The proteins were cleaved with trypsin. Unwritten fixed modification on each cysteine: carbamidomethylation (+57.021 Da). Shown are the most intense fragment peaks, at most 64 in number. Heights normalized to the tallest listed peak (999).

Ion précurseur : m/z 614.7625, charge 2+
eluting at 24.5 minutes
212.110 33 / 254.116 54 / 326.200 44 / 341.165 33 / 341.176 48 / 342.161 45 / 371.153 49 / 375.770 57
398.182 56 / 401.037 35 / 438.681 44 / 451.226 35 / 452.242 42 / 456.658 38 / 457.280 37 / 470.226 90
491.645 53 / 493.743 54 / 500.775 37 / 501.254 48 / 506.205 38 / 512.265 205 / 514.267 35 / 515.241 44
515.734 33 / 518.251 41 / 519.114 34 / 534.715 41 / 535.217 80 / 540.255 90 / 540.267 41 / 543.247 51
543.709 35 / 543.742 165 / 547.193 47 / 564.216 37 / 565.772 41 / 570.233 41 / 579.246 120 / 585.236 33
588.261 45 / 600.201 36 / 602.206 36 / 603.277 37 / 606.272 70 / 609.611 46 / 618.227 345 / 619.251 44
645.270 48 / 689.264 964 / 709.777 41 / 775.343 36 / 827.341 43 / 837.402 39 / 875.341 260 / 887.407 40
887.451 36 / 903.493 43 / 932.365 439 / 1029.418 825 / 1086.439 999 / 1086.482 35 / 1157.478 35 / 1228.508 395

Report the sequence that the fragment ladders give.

The precursor appears at m/z 614.7625 with charge 2+; its neutral mass is 1227.510 Da.

We read the y series from the C-terminus, starting from water plus a proton (19.018):
y ion 547.193: +528.175 = a stretch of undetermined residues
y ion 618.227: +71.034 = A
y ion 689.264: +71.037 = A
y ion 875.341: +186.077 = W
y ion 932.365: +57.024 = G
y ion 1029.418: +97.053 = P
y ion 1086.439: +57.021 = G
y ion 1157.478: +71.039 = A
Last y ion to whole peptide (MH+): 71.04 = A

Reading, N- to C-terminus: AAGPGWAA<528.175> (unresolved stretches are given as masses).

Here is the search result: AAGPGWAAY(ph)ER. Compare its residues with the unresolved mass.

528.175 Da is Y(ph)ER, whose residues add up to 528.173.
Total: 1227.507 Da calculated, 1227.510 Da from the precursor.

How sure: 99%
Marked peaks:
547.193 → y3
618.227 → y4
689.264 → y5
875.341 → y6
932.365 → y7
1029.418 → y8
1086.439 → y9
1157.478 → y10
579.246 → y10 2+
540.255 → b6
506.205 → y8-H2O 2+
534.715 → y9-H2O 2+
570.233 → y10-H2O 2+
565.772 → p-H3PO4 2+
1228.508 → p
398.182 → int GPGW